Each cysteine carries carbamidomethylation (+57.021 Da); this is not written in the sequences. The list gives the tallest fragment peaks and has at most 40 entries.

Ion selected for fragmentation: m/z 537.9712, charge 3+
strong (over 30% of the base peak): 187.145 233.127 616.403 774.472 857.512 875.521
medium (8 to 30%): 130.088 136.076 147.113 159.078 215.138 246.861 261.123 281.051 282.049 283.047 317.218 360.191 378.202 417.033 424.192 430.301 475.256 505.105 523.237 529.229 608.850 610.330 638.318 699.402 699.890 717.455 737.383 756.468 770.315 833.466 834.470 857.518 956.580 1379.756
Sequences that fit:
* TLYPYVTGTSVIGIK (99%)
Modified residues: none
Monoisotopic mass: 1610.8920 Da
Error: -0.1 ppm
Bond coverage: 11 of 14
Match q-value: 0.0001
Order taken from the database: T1-L2, S10-V11, G13-I14
What each peak is: y1 at 147.11; y3 at 317.22; y4 at 430.30; y6 at 616.40; y7 at 717.46; y8 at 774.47; y9 at 875.52; b2 at 215.14; b3 at 378.20; b4 at 475.26; b5 at 638.32; b6 at 737.38; y1-NH3 at 130.09; y8-H2O at 756.47; y9-H2O at 857.51; y10-H2O at 956.58; y12-H2O^2 at 608.85; y13-H2O at 1379.76; b3-H2O at 360.19; a2 at 187.15; int TG at 159.08; int YP-CO at 233.13; int YP at 261.12; Imm-Y at 136.08

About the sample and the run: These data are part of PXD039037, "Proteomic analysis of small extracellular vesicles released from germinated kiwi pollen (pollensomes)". The sample is from Actinidia chinensis. Sample details: material: extracellular vesicles from pollen; treatment: germinated pollen; medium: germination medium (10% sucrose, boric acid, calcium nitrate). The proteins were cleaved with trypsin. Instrument = TripleTOF 6600.